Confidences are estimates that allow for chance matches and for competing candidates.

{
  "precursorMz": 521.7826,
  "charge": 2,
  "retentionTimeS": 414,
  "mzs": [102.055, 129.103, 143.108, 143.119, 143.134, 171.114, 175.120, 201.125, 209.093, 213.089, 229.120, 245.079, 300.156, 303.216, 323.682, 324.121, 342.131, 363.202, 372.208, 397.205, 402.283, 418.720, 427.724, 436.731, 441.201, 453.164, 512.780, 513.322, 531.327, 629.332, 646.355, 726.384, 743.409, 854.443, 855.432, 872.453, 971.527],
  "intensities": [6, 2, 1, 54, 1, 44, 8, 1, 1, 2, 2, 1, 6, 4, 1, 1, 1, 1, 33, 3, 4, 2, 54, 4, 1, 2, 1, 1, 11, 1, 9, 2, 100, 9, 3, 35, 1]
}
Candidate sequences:
#1 AVEPDEVKR: near certain
Precursor error: +5.0 ppm | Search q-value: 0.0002 | From protein: Phosphoenolpyruvate synthase (C3Y92_12885, A0A4P6HLI7) | Location: 763-771
Interpreted peaks: {"y6": 743.409, "a2": 143.119, "y7-H2O++": 427.724, "b2": 171.114, "y7": 872.453, "y6++": 372.208, "y4": 531.327, "y5": 646.355, "y7-H2O": 854.443, "y1": 175.120, "E immonium": 102.055, "b3": 300.156, "y3": 402.283, "y7++": 436.731, "y2": 303.216, "y7-NH3": 855.432, "y6-NH3": 726.384, "int. VE": 229.120, "int. PD": 213.089, "y4-H2O": 513.322, "int. VE-CO": 201.125, "int. VEPD": 441.201, "y5++": 323.682, "y8": 971.527, "int. DE": 245.079, "y6-H2O++": 363.202, "int. EPD": 342.131, "precursor-H2O++": 512.780, "y5-NH3": 629.332, "int. EPD-H2O": 324.121}

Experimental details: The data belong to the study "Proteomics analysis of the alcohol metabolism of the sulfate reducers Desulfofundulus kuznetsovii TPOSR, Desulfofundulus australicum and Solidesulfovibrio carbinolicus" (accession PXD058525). Sample conditions: material: cells; genotype: wild type; treatment: electron donor: ethanol; dose: 20 mM; medium: sulfate basal medium with cobalt and vitamin B12; time: mid-exponential phase. enzyme=trypsin. MS/MS on Orbitrap Exploris 480, fragmentation by HCD.